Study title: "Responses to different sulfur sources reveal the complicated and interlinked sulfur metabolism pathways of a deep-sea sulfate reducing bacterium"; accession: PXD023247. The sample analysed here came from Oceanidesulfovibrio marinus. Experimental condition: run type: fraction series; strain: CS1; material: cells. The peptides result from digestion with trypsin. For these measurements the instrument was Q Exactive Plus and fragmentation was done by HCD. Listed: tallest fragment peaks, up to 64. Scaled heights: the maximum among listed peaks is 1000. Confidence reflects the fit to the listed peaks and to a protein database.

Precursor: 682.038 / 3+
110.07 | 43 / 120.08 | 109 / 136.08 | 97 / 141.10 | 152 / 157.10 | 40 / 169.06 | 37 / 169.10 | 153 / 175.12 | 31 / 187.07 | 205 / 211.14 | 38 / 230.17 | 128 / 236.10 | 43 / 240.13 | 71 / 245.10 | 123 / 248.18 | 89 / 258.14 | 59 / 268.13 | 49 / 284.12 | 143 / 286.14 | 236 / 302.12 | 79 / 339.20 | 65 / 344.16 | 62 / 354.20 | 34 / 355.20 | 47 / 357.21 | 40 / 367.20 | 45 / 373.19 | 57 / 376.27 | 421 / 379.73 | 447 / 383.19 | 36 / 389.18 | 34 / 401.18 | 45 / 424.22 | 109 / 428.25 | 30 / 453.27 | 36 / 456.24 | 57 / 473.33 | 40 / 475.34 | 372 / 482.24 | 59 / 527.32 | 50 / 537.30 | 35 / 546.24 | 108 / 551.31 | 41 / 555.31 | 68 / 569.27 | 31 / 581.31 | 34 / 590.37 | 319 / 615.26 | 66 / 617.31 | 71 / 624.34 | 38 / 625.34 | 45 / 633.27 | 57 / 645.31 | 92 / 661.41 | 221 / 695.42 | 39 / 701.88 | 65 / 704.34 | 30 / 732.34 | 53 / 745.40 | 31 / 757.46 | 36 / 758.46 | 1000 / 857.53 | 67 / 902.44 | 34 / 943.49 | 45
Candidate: EGVVGLSPFGPM[Oxidation]VPADVK[TMT6plex]
Conf.: 0.98
PTMs: oxidation on M12 and a TMT 6/10/11-plex tag on K18 | Calculated mass: 2043.0914 Da | Matched intensity: 81% | Source protein: BMP family ABC transporter substrate-binding protein (DQK91_01575, A0A6P1ZQ49) | Protein positions: 282-299 | Protein's organism: Oceanidesulfovibrio marinus | Order not fixed by the main ion series: E1-G2, V4-L6, P8-G10, P11-M12
Peak labels:
immonium F 120.08
int(PA-CO) 141.10
int(GV) 157.10
b2-H2O 169.06
int(PA) 169.10
b2 187.07
intact tag 230.17
int(PM[Oxidation]) 245.10
a3 258.14
b3-H2O 268.13
int(PAD) 284.12
b3 286.14
int(GPM[Oxidation]) 302.12
int(PM[Oxidation]V) 344.16
int(GLSP) 355.20
int(VGLS) 357.21
b4-H2O 367.20
y1 376.27
y5^2+ 379.73
int(VPAD) 383.19
int(SPFG) 389.18
int(GPM[Oxidation]V) 401.18
b5-H2O 424.22
y2 475.34
a6 527.32
b6-H2O 537.30
int(PFGPM[Oxidation]) 546.24
y8^2+ 551.31
b6 555.31
y3 590.37
b7-H2O 624.34
int(PFGPM[Oxidation]V) 645.31
y4 661.41
y11^2+ 701.88
y12^2+ 745.40
y5 758.46
y6 857.53
b10 943.49